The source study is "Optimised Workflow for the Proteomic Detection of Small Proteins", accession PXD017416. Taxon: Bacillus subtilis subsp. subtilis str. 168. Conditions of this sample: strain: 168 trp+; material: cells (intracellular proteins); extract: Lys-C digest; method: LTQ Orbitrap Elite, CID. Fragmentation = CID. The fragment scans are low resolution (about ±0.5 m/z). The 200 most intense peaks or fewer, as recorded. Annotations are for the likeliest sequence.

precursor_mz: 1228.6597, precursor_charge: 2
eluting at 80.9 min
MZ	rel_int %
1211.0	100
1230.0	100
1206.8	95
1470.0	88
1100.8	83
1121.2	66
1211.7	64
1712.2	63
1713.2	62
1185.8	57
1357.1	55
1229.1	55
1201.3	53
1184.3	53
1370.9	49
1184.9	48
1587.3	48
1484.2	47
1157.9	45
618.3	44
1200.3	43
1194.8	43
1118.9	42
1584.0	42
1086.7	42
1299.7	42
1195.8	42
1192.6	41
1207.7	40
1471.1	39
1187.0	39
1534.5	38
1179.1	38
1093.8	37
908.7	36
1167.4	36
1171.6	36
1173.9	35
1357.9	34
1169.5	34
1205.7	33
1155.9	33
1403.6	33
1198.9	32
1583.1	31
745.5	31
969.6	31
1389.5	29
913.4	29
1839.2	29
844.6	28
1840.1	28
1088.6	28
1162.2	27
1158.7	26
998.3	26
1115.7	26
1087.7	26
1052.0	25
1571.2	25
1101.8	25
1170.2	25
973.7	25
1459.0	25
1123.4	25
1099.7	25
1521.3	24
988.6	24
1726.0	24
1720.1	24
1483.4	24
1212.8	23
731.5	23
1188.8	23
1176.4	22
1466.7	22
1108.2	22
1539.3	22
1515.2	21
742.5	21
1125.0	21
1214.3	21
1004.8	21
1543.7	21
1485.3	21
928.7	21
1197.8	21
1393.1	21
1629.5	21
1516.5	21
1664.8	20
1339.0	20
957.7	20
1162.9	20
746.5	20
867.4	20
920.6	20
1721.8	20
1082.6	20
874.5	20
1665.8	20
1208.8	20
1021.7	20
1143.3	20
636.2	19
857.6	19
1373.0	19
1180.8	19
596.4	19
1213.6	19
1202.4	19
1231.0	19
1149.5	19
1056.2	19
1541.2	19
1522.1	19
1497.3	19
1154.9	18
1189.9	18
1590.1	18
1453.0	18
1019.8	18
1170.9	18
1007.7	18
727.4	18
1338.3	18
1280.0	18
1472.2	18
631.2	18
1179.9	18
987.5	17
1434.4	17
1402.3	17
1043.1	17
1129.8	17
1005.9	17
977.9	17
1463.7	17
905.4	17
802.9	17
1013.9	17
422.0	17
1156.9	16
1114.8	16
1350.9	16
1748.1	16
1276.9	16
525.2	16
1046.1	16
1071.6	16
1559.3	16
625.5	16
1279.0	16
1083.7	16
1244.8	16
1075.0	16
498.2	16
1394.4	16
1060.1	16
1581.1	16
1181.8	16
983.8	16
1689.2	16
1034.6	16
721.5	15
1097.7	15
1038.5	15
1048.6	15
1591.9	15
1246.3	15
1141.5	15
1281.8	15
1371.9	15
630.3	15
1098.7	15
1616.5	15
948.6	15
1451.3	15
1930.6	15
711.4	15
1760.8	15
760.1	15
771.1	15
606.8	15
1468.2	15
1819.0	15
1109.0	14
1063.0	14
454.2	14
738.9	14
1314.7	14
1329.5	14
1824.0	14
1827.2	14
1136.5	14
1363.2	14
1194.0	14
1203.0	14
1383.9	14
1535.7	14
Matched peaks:
ion	m/z
y5	618.3
y6 +I	731.5
y7 +I	844.6
y8 +E	973.7
y9 +L	1086.7
y10 +A	1157.9
y12 +QA	1357.1
y13 +L	1470.0
y14 +I	1583.1
y15 +E	1712.2
y16 +D	1827.2
b7	745.5
b8 +E	874.5
b10 +IL	1100.8
b13 +QAA	1370.9
b16 +LEI	1726.0
b17 +I	1839.2
b8-NH3	857.6
b12-H2O	1281.8
y9 isotope	1087.7
b10 isotope	1101.8
y10 isotope	1158.7
y12 isotope	1357.9
b13 isotope	1371.9
y13 isotope	1471.1
y15 isotope	1713.2
b17 isotope	1840.1
Call: KDGEVTDEILQAALEIITEQLK (confidence 99%)
Mods: none
Molecular formula: C107H182N26O39
Error: -0.4 ppm
Matched intensity: 19%
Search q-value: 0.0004
From protein: Uncharacterized HTH-type transcriptional regulator YqaE (yqaE, P45902)
Residues: 88-109
Observed mass: 2455.305 Da
Specificity: one end was not made by the enzyme